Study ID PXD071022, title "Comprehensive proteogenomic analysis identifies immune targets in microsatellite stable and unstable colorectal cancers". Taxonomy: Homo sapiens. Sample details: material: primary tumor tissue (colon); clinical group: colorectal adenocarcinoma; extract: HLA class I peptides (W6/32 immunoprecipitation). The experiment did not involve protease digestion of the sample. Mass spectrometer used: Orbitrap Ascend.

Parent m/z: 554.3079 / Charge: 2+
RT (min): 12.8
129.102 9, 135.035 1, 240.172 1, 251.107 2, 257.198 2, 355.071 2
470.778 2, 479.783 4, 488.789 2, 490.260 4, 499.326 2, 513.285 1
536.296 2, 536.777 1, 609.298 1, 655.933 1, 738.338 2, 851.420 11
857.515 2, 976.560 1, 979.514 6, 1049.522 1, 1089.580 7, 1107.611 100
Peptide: KKLEKETTM, 0.99
Mass error: +0.6 ppm
Share of listed intensity explained: 83%
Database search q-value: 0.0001
Protein match: Alpha-taxilin (TXLNA, P40222)
Observed mass: 1106.601 Da
Matched peaks:
129.102 9 n/a, 135.035 1 n/a, 240.172 1 b2-NH3+, 251.107 2 y2+, 257.198 2 b2+, 355.071 2 n/a
470.778 2 b8-H2O++, 479.783 4 b8++, 488.789 2 n/a, 490.260 4 y8++, 499.326 2 b4+, 513.285 1 n/a
536.296 2 n/a, 536.777 1 n/a, 609.298 1 y5+, 655.933 1 n/a, 738.338 2 y6+, 851.420 11 y7+
857.515 2 b7+, 976.560 1 n/a, 979.514 6 y8+, 1049.522 1 n/a, 1089.580 7 n/a, 1107.611 100 parent+